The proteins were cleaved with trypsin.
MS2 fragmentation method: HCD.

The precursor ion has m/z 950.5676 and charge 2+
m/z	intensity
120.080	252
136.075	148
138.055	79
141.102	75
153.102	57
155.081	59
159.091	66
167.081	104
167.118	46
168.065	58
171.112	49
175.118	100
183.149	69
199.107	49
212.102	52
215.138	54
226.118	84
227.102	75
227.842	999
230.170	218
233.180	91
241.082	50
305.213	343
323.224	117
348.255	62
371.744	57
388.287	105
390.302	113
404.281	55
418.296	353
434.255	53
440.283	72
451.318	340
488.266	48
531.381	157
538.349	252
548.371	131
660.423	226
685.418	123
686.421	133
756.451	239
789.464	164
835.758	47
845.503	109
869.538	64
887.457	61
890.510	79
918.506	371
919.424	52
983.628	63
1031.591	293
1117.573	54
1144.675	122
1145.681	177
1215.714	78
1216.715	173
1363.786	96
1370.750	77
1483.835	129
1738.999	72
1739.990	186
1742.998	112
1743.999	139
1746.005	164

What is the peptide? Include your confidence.
- (tmtpro)-LLEEEIIAFSK(tmtpro) (confidence 99%)

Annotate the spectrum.
y1 +K(tmtpro)	451.318
y2 +S	538.349
y3 +F	685.418
y4 +A	756.451
y5 +I	869.538
b1 +(tmtpro)-L	418.296
b2 +L	531.381
b3 +E	660.423
b4 +E	789.464
b5 +E	918.506
b6 +I	1031.591
b7 +I	1144.675
b8 +A	1215.714
a1	390.302
a5	890.510
F immonium	120.080
tag ion	305.213

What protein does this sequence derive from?
Septin-10 (SEPTIN10, Q9P0V9), residues 412 to 422.

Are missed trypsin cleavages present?
Missed sites: 0.